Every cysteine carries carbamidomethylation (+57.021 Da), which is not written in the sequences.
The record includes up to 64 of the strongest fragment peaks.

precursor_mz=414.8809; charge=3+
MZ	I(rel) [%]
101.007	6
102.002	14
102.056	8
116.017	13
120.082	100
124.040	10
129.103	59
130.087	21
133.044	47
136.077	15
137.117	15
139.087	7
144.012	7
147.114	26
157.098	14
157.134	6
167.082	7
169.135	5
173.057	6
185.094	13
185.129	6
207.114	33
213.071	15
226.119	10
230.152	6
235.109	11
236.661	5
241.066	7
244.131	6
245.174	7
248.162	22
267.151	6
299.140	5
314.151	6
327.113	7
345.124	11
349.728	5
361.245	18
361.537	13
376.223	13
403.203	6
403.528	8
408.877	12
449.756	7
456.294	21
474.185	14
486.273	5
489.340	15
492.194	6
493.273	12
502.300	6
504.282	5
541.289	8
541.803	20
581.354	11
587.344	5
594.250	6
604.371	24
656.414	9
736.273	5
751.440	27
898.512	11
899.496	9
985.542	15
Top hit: CPSFFDKLTK 99%
Modifications: only the fixed ones
Formula: C57H87N13O16S
Mass error: +7.6 ppm
Matched intensity: 70%
Protein match: Iron-responsive element-binding protein 2 (IREB2, P48200)
Observed mass: 1241.621 Da
Order not shown by the fragments: none
Peak annotations:
147.114,y1
248.162,y2
361.245,y3
489.340,y4
245.174,y4++
604.371,y5
751.440,y6
376.223,y6++
898.512,y7
449.756,y7++
985.542,y8
493.273,y8++
541.803,y9++
361.537,y9+++
345.124,b3
492.194,b4
129.103,y1-H2O
130.087,y1-NH3
230.152,y2-H2O
236.661,y4-NH3++
587.344,y5-NH3
327.113,b3-H2O
474.185,b4-H2O
736.273,b6-H2O
133.044,a1
408.877,parent-H2O+++
157.098,internal PS-CO
167.082,internal PS-H2O
185.094,internal PS
207.114,internal SF-CO
235.109,internal SF
244.131,internal DK
504.282,internal FDKL
120.082,immonium F

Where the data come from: Sample species: Homo sapiens. Sample conditions: extract: whole proteome; method: triplex SILAC (light/medium/heavy), basic reversed-phase fractionation, Q Exactive; silac mix: light DMSO, medium lenalidomide 1 uM, heavy lenalidomide 10 uM; fraction: 16. Digestion of the proteins employed trypsin. The fragmentation method was HCD.